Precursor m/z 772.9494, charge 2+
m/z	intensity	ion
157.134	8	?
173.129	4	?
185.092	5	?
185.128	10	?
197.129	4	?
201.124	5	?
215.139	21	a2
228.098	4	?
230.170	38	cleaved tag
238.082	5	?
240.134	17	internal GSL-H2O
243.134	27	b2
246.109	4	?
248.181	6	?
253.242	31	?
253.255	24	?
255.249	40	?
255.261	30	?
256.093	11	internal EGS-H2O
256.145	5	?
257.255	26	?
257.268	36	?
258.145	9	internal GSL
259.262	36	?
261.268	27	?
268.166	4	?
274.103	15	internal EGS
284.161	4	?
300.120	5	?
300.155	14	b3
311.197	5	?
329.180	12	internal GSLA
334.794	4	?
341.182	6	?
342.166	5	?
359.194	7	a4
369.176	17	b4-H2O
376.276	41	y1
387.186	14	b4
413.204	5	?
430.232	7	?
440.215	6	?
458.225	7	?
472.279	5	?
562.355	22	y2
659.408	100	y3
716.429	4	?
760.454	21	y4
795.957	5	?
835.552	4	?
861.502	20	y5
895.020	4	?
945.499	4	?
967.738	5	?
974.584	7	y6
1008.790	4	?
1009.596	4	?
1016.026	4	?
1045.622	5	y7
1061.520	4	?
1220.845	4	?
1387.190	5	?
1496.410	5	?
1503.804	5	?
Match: IEGSLALTTPWK[TMT6plex]
Certainty: 0.99
Mods: a TMT 6/10/11-plex tag on K12
Formula: C69[13C]4H118N15[15N]O20
Explained intensity: 49%
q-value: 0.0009

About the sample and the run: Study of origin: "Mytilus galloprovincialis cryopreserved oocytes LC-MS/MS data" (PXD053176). Species sampled: Mytilus galloprovincialis. Recorded for this sample: material: oocytes; multiplexed conditions: seawater control, DMSO 1.5 M, ethylene glycol 1.5 M, each cryoprotectant with flash freezing or monitored slow freezing; fraction: 6. Digestion was done with trypsin. Data were collected on LTQ Orbitrap Elite.